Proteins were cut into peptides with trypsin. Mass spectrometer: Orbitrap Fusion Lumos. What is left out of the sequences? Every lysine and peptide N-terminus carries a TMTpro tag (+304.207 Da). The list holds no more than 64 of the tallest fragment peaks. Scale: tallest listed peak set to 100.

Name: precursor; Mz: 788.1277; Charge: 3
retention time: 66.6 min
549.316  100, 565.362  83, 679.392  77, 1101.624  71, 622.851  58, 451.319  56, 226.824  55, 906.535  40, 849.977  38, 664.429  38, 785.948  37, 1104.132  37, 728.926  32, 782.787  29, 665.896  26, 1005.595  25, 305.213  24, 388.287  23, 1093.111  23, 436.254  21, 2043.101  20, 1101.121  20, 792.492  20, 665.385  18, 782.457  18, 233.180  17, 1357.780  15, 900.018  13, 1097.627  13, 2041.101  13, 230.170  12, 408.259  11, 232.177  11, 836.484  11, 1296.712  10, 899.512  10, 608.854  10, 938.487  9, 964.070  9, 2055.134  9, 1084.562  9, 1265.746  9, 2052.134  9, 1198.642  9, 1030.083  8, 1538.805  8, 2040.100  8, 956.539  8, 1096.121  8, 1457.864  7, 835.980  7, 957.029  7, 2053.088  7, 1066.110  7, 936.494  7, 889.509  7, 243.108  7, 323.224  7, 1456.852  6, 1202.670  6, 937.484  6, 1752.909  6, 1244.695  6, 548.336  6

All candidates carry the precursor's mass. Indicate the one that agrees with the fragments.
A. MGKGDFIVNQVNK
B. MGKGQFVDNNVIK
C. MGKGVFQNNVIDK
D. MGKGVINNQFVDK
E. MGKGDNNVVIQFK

A fits best. Match counts for b and y ions: 21 for A, 4 for B, 4 for C, 4 for D and 7 for E.

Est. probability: 0.99
Explained peaks:
549.32 → b5^2
565.36 → y2
679.39 → b7^2
622.85 → b6^2
451.32 → y1
906.54 → y5
849.98 → b10^2
664.43 → y3
785.95 → b9^2
728.93 → b8^2
782.79 → precursor-NH3^3 iso1
1005.60 → y6
305.21 → tag ion
436.25 → b1
792.49 → y4
782.46 → precursor-NH3^3
1357.78 → b7
900.02 → b11^2 iso1
1097.63 → b5
408.26 → a1
899.51 → b11^2
964.07 → y12^2
1265.75 → y8
956.54 → b12^2
1457.86 → b8 iso1
889.51 → y5-NH3
243.11 → int(NQ)
1456.85 → b8
1244.70 → b6
548.34 → y2-NH3